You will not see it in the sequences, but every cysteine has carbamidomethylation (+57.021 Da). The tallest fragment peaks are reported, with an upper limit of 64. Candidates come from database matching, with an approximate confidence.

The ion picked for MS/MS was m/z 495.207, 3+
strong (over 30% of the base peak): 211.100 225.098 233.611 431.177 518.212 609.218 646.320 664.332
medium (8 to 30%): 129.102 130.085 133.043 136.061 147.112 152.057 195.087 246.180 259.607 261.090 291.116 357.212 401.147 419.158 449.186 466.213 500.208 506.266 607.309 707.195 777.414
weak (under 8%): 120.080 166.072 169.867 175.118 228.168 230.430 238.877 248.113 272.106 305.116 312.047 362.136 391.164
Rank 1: HGAGS[Phospho]GCLGTMEVK
Match probability: 99%
PTMs: phosphorylation on S5
Molecular formula: C56H95N18O23PS2
Calculated monoisotopic mass: 1482.5997 Da
Intensity explained: 58%
Bonds covered: 7 of 13
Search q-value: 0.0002
Protein's organism: Homo sapiens
Measured neutral mass: 1482.599 Da
Order taken from the database: H1-G2, A3-C7, M11-E12
What each peak is: [(147.112, "y1"), (246.180, "y2"), (506.266, "y4"), (607.309, "y5"), (664.332, "y6"), (777.414, "y7"), (195.087, "b2"), (707.195, "b7"), (129.102, "y1-H2O"), (130.085, "y1-NH3"), (228.168, "y2-H2O"), (357.212, "y3-H2O"), (646.320, "y6-H2O"), (248.113, "b3-H2O"), (449.186, "b6-H3PO4"), (225.098, "b6-H3PO4(2+)"), (609.218, "b7-H3PO4"), (305.116, "b7-H3PO4(2+)"), (261.090, "internal ME"), (362.136, "internal TME"), (419.158, "internal GTME"), (133.043, "imm C(cam)")]

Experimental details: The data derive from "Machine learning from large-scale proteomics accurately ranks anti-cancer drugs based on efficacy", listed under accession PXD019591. The sample originates from Homo sapiens. Digestion enzyme: trypsin. The mass spectrometer used for acquisition was Q Exactive Plus.